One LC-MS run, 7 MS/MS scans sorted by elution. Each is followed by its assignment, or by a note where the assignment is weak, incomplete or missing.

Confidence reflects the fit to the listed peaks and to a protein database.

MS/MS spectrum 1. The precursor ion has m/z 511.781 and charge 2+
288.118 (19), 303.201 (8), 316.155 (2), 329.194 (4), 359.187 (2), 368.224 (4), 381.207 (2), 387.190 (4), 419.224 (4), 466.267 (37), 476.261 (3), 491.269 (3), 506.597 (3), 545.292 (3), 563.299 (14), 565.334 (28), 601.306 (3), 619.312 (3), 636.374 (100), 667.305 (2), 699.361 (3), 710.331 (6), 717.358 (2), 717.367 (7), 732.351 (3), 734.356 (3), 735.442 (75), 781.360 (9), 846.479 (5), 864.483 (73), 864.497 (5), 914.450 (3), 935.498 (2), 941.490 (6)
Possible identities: {"SAEVAVYGVK": "99%"}
Molecular formula: C46H75N11O15 | Calculated monoisotopic mass: 1021.5444 Da | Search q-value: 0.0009 | Measured neutral mass: 1021.547 Da
Peak labels: 288.118 b3 | 303.201 y3 | 368.224 y7^2+ | 387.190 b4 | 466.267 y4 | 565.334 y5 | 636.374 y6 | 735.442 y7 | 846.479 y8-18 | 864.483 y8

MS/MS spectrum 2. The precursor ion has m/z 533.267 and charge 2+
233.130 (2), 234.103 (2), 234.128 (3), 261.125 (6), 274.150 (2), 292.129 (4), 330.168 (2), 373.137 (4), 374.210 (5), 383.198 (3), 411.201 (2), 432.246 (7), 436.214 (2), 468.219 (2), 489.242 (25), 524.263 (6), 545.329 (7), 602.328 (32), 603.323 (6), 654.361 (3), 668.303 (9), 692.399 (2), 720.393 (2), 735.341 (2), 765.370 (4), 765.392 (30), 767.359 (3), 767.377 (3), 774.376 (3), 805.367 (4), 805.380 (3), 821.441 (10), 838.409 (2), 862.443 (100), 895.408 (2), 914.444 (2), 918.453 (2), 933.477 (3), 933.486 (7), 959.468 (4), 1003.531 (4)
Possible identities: {"MAPYLGAGER picked at isotope +1": "99%"}
Molecular formula: C46H73N13O14S | Calculated monoisotopic mass: 1063.5121 Da | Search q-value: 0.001 | Measured neutral mass: 1064.519 Da (M+1 peak)
Peak labels: 233.130 int(PY-28) | 261.125 int(PY) | 374.210 int(PYL) | 383.198 y7^2+ | 489.242 y5 | 602.328 y6 | 765.392 y7 | 862.443 y8 | 933.477 y9

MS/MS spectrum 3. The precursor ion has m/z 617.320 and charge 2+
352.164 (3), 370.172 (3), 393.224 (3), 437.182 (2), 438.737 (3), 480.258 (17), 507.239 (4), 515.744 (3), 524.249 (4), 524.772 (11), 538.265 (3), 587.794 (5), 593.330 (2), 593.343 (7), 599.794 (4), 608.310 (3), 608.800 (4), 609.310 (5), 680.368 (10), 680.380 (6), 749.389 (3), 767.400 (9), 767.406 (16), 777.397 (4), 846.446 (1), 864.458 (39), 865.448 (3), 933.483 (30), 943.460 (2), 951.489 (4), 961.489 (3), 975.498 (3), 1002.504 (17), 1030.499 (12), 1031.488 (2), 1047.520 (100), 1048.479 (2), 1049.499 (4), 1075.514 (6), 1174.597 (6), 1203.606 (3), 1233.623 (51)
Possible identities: {"SVNS[Dehydrated]PSSISFAR": "90%"}
Molecular formula: C53H84N16O18 | Calculated monoisotopic mass: 1232.6149 Da | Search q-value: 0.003 | Measured neutral mass: 1232.625 Da
Peak labels: 352.164 b4-18 | 370.172 b4 | 393.224 y3 | 480.258 y4 | 515.744 y10-17^2+ | 593.343 y5 | 608.310 precursor-18^2+ | 608.800 precursor-17^2+ | 680.368 y6 | 749.389 y7-18 | 767.406 y7 | 846.446 y8-18 | 864.458 y8 | 933.483 y9 | 1030.499 y10-17 | 1047.520 y10 | 1233.623 precursor

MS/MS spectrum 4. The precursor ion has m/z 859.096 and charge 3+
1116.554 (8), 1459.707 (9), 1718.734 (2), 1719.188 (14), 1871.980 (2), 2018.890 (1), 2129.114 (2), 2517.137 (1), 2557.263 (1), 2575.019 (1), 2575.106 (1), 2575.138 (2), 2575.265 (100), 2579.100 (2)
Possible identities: {"GMEESGLIDK[Carbamidomethyl]DKVPGAQTSEDLAK": "15%", "GMEESGLIDKDK[Carbamidomethyl]VPGAQTSEDLAK": "15%"}
Positional isomers that this scan does not fully resolve.
Measured neutral mass: 2574.266 Da
Peak labels for the first candidate: 1116.554 y11 | 1459.707 b13 | 1871.980 y17 | 2129.114 y20 | 2575.265 precursor

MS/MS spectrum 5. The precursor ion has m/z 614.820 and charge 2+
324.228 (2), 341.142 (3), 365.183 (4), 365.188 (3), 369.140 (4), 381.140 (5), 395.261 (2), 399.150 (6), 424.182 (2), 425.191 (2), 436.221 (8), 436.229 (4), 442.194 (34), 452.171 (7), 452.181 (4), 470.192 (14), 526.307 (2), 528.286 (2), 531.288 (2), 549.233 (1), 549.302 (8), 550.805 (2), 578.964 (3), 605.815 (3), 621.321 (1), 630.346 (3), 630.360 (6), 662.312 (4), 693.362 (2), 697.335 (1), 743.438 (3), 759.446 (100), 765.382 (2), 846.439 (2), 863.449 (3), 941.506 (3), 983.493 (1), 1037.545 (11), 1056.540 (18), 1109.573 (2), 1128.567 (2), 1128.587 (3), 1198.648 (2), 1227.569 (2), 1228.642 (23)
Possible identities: {"TAN[Ammonia-loss]EAPLLAMSK": "75%"}
Measured neutral mass: 1227.625 Da
Peak labels: 324.228 int(PLL) | 365.183 y3 | 369.140 int(AN[Ammonia-loss]EA) | 381.140 b4-18 | 395.261 int(APLL) | 399.150 b4 | 436.221 y4 | 442.194 a5 | 452.181 b5-18 | 470.192 b5 | 526.307 int(PLLAM) | 531.288 y5-18 | 549.233 b6-18 | 549.302 y5 | 605.815 precursor-18^2+ | 662.312 b7-18 | 759.446 y7 | 846.439 b9-18 | 941.506 y9-18 | 1056.540 y10 | 1109.573 y11-18

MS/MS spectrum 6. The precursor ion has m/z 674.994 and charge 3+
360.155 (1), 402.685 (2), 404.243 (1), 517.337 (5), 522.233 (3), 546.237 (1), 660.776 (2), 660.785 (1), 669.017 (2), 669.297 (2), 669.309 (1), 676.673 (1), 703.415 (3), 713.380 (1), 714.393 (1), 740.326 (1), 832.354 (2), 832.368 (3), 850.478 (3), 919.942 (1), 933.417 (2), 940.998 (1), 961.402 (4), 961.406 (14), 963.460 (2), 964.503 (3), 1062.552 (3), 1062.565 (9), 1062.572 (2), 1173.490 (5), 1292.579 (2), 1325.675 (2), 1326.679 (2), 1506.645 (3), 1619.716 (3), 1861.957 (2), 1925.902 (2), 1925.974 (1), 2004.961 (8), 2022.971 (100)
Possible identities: {"PSAEHFYEPDFWIISGK": "99%"}
Molecular formula: C97H131N21O27 | Calculated monoisotopic mass: 2021.9523 Da | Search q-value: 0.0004 | Measured neutral mass: 2021.960 Da
Peak labels: 360.155 int(PDF) | 404.243 y4 | 517.337 y5 | 522.233 b5 | 546.237 int(PDFW) | 660.776 b11^2+ | 669.297 b6 | 669.309 precursor-17^3+ | 703.415 y6 | 832.368 b7 | 850.478 y7 | 919.942 y15^2+ | 933.417 a8 | 961.406 b8 | 963.460 y16^2+ | 1062.565 y9 | 1173.490 b10 | 1506.645 b12 | 1619.716 b13 | 1925.902 y16 | 2022.971 precursor

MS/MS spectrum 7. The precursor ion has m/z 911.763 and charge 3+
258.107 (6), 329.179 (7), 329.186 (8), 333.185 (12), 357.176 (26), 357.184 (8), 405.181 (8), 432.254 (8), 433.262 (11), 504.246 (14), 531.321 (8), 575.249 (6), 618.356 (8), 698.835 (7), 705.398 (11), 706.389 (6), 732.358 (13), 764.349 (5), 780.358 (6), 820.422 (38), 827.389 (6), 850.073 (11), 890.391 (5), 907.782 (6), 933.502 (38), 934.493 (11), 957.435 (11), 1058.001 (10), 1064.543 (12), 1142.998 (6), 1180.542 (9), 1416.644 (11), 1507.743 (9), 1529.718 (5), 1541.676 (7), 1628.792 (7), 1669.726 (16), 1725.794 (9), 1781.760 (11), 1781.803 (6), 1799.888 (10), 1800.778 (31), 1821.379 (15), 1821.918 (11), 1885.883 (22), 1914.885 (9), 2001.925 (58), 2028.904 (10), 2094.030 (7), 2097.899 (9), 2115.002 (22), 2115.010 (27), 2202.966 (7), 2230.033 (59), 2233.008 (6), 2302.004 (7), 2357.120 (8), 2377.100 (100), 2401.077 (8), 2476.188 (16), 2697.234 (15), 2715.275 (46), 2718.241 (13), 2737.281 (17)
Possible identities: {"ADAVFDLDSGNVISDQMLDSSVVSAR with a sodium ion in place of a proton (+21.982 Da); the site is not settled": "90%"}
Measured neutral mass: 2732.267 Da
Peak labels: 258.107 b3 | 333.185 y3 | 357.176 b4 | 432.254 y4 | 504.246 b5 | 531.321 y5 | 618.356 y6 | 705.398 y7 | 732.358 b7 | 820.422 y8 | 933.502 y9 | 1058.001 y20^2+ | 1064.543 y10 | 1180.542 y22-17^2+ | 1416.644 y13 | 1529.718 y14 | 1541.676 b15 | 1628.792 y15 | 1669.726 b16 | 1725.794 y16-17 | 1799.888 y17 | 1800.778 b17 | 2001.925 y19 | 2028.904 b19 | 2097.899 b20-18 | 2115.002 y20 | 2202.966 b21 | 2230.033 y21 | 2302.004 b22 | 2377.100 y22 | 2401.077 b23 | 2476.188 y23

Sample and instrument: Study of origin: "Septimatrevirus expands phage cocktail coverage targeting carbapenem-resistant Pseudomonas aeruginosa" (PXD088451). Protease: trypsin. Spectrometer: timsTOF HT.